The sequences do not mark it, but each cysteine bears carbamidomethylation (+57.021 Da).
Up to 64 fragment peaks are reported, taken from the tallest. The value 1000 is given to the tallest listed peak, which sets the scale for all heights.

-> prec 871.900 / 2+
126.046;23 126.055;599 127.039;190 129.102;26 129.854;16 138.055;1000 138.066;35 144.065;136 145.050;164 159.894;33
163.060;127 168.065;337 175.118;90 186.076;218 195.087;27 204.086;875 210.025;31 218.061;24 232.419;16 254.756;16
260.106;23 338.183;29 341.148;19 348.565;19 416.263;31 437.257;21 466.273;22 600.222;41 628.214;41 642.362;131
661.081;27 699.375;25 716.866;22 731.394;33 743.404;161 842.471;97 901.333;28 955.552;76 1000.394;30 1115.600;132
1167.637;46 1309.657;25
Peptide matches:
* GCSEGHCLVTPEIQR: confident, 99%
Modified residues: only the fixed ones; Elemental formula: C70H115N23O25S2; Monoisotopic mass: 1741.7876 Da; Share of listed intensity explained: 18%; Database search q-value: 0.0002; Observed mass: 1741.785 Da
Fragment matches: 175.118 = y1 +R, 416.263 = y3 +IQ, 642.362 = y5 +PE, 743.404 = y6 +T, 842.471 = y7 +V, 955.552 = y8 +L, 1115.600 = y9 +C, 1309.657 = y11 +GH, 218.061 = b2 +GC, 628.214 = b6, 901.333 = b8 +CL, 1000.394 = b9 +V, 600.222 = a6

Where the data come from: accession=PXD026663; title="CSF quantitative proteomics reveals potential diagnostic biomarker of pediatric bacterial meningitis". The sample was prepared from Homo sapiens. Recorded for this sample: material: cerebrospinal fluid. The proteins had been digested by trypsin. The mass spectrometer used for acquisition was Q Exactive. Fragment m/z values are singly charged equivalents where a charge could be assigned, and as recorded otherwise.